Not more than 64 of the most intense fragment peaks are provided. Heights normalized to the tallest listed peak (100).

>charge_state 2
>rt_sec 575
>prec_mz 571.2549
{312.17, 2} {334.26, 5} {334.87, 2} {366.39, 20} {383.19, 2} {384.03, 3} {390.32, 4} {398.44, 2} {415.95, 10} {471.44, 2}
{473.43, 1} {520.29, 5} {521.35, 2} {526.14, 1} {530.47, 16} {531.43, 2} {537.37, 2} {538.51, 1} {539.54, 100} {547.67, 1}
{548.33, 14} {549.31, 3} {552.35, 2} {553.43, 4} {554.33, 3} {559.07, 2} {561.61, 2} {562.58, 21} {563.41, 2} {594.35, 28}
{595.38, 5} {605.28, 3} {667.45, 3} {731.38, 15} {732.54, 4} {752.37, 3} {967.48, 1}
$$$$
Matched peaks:
390.32  y3
537.37  y4
594.35  y5
731.38  y6
366.39  y6++
415.95  y7++
312.17  b3
548.33  b5
605.28  b6
752.37  b7
967.48  b9
562.58  p-H2O++
538.51  y4 isotope
549.31  b5 isotope
595.38  y5 isotope
732.54  y6 isotope
ID: [-17.0265]-QAEVHGM[+15.9949]SQR - high
Elemental formula: C45H72N16O17S
Monoisotopic mass: 1140.4982 Da
Error: -2.6 ppm
Explained intensity: 46%
Backbone bonds with an ion: 6 of 9

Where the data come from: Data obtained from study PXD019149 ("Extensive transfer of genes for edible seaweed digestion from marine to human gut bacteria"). Derived from Bacteroides thetaiotaomicron. Sample details: strain: 3731. The proteins underwent trypsin digestion. MS2 spectra: CID, acquired on LTQ Orbitrap Classic. The fragment scans are low resolution (about ±0.5 m/z).